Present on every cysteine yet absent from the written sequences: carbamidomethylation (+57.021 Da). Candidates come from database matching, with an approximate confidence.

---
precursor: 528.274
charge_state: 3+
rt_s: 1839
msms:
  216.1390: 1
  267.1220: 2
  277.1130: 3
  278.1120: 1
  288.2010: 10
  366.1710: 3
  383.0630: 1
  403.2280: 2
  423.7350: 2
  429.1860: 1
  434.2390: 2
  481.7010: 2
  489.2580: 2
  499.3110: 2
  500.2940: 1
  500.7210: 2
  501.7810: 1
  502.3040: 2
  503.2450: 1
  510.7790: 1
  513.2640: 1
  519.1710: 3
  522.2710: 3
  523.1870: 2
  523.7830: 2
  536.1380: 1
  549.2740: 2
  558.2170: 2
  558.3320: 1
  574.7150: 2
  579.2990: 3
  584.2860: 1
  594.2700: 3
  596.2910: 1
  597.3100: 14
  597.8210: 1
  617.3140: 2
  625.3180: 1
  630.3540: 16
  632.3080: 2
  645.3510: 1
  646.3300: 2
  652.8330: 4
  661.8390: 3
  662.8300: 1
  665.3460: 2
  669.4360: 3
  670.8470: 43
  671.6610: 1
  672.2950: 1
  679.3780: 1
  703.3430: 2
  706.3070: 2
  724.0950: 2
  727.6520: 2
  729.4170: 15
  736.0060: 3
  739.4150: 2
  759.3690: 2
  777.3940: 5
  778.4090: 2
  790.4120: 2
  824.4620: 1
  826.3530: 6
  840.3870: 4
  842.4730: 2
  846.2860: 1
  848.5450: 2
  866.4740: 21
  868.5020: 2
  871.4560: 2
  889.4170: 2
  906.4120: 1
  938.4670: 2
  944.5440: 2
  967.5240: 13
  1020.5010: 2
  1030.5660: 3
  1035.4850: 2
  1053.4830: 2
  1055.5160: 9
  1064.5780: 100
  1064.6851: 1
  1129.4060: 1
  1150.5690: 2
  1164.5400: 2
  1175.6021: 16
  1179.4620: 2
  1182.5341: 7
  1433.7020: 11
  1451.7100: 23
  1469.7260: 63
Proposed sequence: IEFEPTHVNLDLR (prob. 0.99)
Modifications: none | Chemical formula: C71H111N19O22 | Calculated mass: 1581.8151 Da | Explained intensity: 67% | Bonds covered: 10 of 12 | From protein: CORD and CS domain protein (PDIGIT_LOCUS974, A0A9W4U414) | Species: Periconia digitata | Precursor neutral mass: 1581.800 Da
Interpreted peaks:
288.2010	y2
403.2280	y3
522.2710	precursor-H2O 3+
523.7830	y9-H2O 2+
549.2740	int. PTHVN
597.3100	y10 2+
630.3540	y5
661.8390	y11-H2O 2+
670.8470	y11 2+
729.4170	y6
866.4740	y7
967.5240	y8
1064.5780	y9
1175.6021	y10-H2O
1451.7100	y12-H2O
1469.7260	y12

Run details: Sampled organism(s): Periconia digitata. Recorded for this sample: strain: Y3 (CNCM I-4278); material: mycelium. The protein sample was treated with trypsin for digestion. Instrument for these spectra: timsTOF Pro.